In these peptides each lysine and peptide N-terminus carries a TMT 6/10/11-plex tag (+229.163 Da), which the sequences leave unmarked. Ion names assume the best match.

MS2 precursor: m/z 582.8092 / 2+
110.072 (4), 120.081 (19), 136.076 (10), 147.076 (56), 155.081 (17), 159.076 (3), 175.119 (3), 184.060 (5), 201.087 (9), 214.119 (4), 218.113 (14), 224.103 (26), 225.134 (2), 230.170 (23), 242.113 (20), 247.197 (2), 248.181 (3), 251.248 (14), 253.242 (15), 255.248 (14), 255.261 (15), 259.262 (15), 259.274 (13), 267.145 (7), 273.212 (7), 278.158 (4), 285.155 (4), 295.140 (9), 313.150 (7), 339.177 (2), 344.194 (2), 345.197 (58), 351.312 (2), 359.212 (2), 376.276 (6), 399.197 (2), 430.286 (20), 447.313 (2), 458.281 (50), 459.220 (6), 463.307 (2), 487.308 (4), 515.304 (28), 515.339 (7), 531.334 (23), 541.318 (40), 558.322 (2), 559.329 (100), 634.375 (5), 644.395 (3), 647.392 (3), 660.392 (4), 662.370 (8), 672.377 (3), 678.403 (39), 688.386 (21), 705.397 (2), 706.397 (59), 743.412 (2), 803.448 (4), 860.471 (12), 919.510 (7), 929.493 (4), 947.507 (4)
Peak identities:
- 559.329: b3
- 706.397: b4
- 345.197: b1
- 147.076: y1
- 458.281: b2
- 541.318: b3-H2O
- 678.403: a4
- 224.103: PGS-H2O internal
- 230.170: whole tag
- 531.334: a3
- 688.386: b4-H2O
- 430.286: a2
- 242.113: PGS internal
- 120.081: imm. F
- 155.081: PG internal
- 218.113: y2
- 860.471: b6
- 201.087: y2-NH3
- 313.150: PGSA internal
- 919.510: a7
- 459.220: y5
- 947.507: b7
- 929.493: b7-H2O
- 803.448: b5
- 159.076: SA internal
Top hit: DLTFPGSAQ, probability 99%
Calculated mass: 1163.6025 Da | Precursor mass error: +1.1 ppm | Share of listed intensity explained: 73% | Backbone bonds with an ion: 8 of 8 | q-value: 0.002 | Precursor neutral mass: 1163.604 Da | Order not shown by the fragments: none

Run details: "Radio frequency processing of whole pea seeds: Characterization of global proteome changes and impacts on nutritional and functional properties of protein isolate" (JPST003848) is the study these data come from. The sample comes from Lathyrus oleraceus subsp. oleraceus. Recorded for this sample: material: seed protein isolate. The proteins underwent trypsin digestion. The data come from Q Exactive.